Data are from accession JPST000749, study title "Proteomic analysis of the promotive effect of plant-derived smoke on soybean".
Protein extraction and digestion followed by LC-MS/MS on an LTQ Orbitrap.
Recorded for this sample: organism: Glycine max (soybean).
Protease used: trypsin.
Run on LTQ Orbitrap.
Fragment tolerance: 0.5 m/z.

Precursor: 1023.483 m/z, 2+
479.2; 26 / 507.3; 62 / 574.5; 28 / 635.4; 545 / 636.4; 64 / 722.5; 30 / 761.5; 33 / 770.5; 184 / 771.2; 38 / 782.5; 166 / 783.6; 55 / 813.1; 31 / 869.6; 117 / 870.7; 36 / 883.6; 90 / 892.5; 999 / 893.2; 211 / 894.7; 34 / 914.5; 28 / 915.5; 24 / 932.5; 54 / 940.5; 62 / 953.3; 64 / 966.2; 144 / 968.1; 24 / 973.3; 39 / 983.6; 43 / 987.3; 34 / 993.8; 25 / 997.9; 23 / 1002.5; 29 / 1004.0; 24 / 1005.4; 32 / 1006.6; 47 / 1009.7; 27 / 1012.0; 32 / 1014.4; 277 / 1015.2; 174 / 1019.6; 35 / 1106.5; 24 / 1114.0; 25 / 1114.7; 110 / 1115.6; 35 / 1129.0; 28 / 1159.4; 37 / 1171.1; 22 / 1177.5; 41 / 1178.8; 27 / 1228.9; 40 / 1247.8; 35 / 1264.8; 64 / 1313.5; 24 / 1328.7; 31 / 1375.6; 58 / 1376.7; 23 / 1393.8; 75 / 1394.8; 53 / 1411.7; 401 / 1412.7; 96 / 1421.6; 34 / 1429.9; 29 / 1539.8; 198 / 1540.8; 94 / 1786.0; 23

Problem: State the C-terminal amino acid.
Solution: R, that is, arginine.

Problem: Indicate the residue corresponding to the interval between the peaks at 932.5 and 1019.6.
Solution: The spacing comes out at 87.1. That corresponds to serine (S), residue mass 87.0.

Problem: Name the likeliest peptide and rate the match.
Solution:
- DFPFPNTLSSASFPEFSR (prob. 99%)

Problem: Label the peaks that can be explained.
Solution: 479.2 a4, 507.3 b4, 635.4 y5, 636.4 y5+i, 770.5 y14^2, 782.5 y6, 783.6 y6+i, 869.6 y7, 870.7 y7+i, 883.6 y16-H2O^2, 892.5 y16^2, 914.5 b8-H2O, 932.5 b8, 940.5 y8, 966.2 y17^2, 1002.5 b9-NH3, 1009.7 y9-H2O, 1014.4 p-H2O^2, 1019.6 b9, 1106.5 b10, 1114.7 y10, 1115.6 y10+i, 1177.5 b11, 1247.8 b12-NH3, 1264.8 b12, 1328.7 y12, 1393.8 b13-H2O, 1411.7 b13, 1412.7 b13+i, 1539.8 y14, 1540.8 y14+i

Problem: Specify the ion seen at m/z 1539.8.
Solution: m/z 1539.8 is assigned as y14, that is, the last 14 residues (PNTLSSASFPEFSR), charge 1+.